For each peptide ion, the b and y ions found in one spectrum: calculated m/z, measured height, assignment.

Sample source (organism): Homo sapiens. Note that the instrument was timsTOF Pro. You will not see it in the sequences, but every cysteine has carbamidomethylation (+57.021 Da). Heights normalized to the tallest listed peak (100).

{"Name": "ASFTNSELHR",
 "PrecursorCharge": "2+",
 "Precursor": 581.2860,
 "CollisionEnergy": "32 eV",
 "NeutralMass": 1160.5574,
 "mz_array": [312.178,407.193,425.262,554.305,641.337,755.379,856.427,1003.496],
 "intensity_array": [45,54,52,60,74,100,72,40],
 "assignment": ["y_2","b_4","y_3","y_4","y_5","y_6","y_7","y_8"]}

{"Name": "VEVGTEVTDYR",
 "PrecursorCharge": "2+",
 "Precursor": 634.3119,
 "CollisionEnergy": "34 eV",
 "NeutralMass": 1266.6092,
 "mz_array": [338.182,554.257,653.325,714.367,782.368,883.416,940.437,1039.505],
 "intensity_array": [38,49,100,53,39,33,57,48],
 "assignment": ["y_2","y_4","y_5","b_7","y_6","y_7","y_8","y_9"]}

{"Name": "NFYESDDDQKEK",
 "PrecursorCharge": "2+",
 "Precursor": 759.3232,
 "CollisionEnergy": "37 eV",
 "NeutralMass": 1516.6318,
 "mz_array": [262.119,425.182,532.309,554.225,647.336,762.363,877.390,964.422,1093.464,1256.528],
 "intensity_array": [76,84,98,71,52,100,82,65,99,52],
 "assignment": ["b_2","b_3","y_4","b_4","y_5","y_6","y_7","y_8","y_9","y_10"]}

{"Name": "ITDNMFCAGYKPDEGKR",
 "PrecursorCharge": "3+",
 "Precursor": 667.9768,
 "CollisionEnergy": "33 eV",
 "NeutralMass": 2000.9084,
 "mz_array": [330.166,360.235,444.209,489.278,560.791,575.249,604.305,640.806,651.286,701.358,714.340,779.861,829.453,836.882,894.396,944.919,992.516,1010.407,1049.537,1120.575,1280.605,1558.714],
 "intensity_array": [50,47,52,95,65,52,56,41,85,85,100,46,36,51,83,92,21,46,25,55,28,33],
 "assignment": ["b_3","y_3","b_4","y_4","y_10^2","b_5","y_5","y_11^2","b_11^2","y_6","y_12^2","y_13^2","y_7","y_14^2","y_15^2","y_16^2","y_8","b_9","y_9","y_10","y_11","y_13"]}

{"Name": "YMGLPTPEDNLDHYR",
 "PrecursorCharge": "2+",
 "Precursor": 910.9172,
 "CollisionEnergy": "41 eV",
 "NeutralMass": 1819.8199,
 "mz_array": [295.111,338.182,352.133,465.217,475.241,663.317,703.352,817.395,932.422,1158.517,1259.565,1356.618],
 "intensity_array": [98,100,76,48,44,44,61,34,34,84,57,41],
 "assignment": ["b_2","y_2","b_3","b_4","y_3","b_6","y_5","y_6","y_7","y_9","y_10","y_11"]}

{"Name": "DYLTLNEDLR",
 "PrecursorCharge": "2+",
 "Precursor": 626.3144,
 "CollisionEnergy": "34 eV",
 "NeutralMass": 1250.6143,
 "mz_array": [279.098,288.203,392.182,403.230,493.229,532.273,646.315,720.356,759.400,860.447,973.531],
 "intensity_array": [63,75,100,49,49,67,24,63,67,57,43],
 "assignment": ["b_2","y_2","b_3","y_3","b_4","y_4","y_5","b_6","y_6","y_7","y_8"]}

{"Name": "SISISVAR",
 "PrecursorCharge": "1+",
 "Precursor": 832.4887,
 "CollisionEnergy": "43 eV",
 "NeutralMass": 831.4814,
 "mz_array": [288.155,401.239,432.257,587.340,658.377,745.457],
 "intensity_array": [100,48,28,30,100,51],
 "assignment": ["b_3","b_4","y_4","b_6","b_7","y_7"]}

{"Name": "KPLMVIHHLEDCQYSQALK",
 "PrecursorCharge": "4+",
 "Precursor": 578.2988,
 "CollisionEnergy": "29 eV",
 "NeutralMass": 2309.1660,
 "mz_array": [331.234,355.198,459.293,470.280,478.779,535.321,546.325,569.348,599.842,657.355,682.432,709.388,737.371,746.348,801.400,814.878,819.491,837.446,871.420,956.550,1069.634,1313.703],
 "intensity_array": [52,55,46,62,49,22,100,61,33,75,20,84,10,32,29,40,49,28,19,10,19,44],
 "assignment": ["y_3","y_6^2","y_4","b_4","b_8^2","b_9^2","y_5","b_5","b_10^2","b_11^2","b_6","y_6","b_12^2","y_12^2","b_13^2","y_13^2","b_7","y_7","y_14^2","b_8","b_9","b_11"]}

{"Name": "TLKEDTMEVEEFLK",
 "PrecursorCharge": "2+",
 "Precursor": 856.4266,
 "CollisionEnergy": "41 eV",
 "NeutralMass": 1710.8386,
 "mz_array": [407.265,472.277,536.308,587.304,665.350,688.351,764.419,819.392,893.461,948.434,1024.502,1047.503,1176.545,1240.577,1305.588,1369.619,1452.656,1497.714],
 "intensity_array": [62,99,47,100,58,23,75,75,89,58,54,71,46,79,65,32,8,33],
 "assignment": ["y_3","b_4","y_4","b_5","y_5","b_6","y_6","b_7","y_7","b_8","y_8","b_9","b_10","y_10","b_11","y_11","b_12","y_12"]}

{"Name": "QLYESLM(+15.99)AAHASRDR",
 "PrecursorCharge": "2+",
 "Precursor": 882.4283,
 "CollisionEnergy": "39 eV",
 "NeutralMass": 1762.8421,
 "mz_array": [741.375,812.412,881.407,883.449,1023.482,1474.711],
 "intensity_array": [80,23,57,100,74,67],
 "assignment": ["y_6","y_7","b_7","y_8","b_9","b_13"]}